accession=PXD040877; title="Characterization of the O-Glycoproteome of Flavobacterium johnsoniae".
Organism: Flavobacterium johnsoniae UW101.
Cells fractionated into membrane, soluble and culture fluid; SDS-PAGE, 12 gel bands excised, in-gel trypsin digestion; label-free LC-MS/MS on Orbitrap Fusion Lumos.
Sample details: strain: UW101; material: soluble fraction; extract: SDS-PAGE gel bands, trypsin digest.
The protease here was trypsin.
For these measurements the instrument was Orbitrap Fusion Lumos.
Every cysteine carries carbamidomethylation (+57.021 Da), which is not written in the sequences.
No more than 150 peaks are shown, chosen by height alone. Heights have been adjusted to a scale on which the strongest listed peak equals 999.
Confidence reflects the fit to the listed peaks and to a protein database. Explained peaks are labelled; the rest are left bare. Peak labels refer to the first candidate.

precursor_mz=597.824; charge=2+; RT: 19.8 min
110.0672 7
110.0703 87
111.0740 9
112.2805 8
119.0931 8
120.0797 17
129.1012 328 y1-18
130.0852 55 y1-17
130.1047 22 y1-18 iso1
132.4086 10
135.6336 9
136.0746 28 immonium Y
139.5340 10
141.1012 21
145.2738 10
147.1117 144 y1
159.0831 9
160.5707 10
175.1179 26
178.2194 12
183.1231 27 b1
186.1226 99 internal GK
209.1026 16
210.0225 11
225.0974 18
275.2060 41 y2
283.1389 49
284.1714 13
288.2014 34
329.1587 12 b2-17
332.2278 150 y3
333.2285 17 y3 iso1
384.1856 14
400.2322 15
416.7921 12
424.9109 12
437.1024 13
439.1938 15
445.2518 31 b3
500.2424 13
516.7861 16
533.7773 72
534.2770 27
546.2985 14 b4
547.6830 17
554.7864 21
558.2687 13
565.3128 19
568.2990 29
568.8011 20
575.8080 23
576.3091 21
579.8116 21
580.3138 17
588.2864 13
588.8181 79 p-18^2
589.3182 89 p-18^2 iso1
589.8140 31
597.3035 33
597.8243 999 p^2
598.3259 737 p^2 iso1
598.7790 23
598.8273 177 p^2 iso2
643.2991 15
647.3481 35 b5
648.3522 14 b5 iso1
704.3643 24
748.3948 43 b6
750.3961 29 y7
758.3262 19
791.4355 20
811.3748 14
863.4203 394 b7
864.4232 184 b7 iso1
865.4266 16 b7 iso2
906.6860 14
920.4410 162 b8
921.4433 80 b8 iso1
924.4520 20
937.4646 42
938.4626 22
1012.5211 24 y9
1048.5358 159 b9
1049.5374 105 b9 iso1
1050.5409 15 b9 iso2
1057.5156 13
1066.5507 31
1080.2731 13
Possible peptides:
* (+26)-RYVTTTDGKK (0.80)
Precursor neutral mass: 1193.633 Da